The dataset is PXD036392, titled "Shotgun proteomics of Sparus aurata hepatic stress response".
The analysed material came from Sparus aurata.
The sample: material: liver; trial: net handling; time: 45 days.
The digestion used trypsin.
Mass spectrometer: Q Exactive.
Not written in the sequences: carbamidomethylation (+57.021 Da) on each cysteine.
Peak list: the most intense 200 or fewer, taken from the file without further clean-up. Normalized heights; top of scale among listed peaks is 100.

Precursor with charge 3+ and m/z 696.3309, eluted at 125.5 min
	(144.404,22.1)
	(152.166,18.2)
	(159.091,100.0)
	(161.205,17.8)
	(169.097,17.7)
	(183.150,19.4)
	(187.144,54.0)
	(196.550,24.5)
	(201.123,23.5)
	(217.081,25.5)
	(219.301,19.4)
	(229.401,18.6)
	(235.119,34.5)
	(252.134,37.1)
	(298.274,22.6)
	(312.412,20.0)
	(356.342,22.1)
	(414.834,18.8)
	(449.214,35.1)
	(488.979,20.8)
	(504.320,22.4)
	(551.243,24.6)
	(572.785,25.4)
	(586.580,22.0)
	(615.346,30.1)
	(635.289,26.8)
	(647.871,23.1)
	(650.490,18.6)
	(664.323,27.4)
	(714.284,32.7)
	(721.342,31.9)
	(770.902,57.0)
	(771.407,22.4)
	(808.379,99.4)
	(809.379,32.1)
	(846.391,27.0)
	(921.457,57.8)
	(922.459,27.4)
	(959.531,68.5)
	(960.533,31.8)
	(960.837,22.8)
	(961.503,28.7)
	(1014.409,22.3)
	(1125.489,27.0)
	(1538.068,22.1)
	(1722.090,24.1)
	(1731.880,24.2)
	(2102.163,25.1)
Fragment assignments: 551.243 y5, 664.323 y6, 721.342 y7, 808.379 y8, 921.457 y9, 809.379 y8 13C, 922.459 y9 13C
Top hit: NANGYFMPATVISGISDSSR
Est. probability: 90%
Lower-ranked matches: -
Chemical formula: C89H139N25O31S | Theoretical neutral mass: 2085.9790 Da | Share of listed intensity explained: 20% | Cleavages seen: 5 of 19 | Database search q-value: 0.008 | Protein match: 2-aminomuconic semialdehyde dehydrogenase (ALDH8A1, A0A671W9X5) | Location: 368-387 | Residues whose order the peaks leave open: N1-V11, S16-R20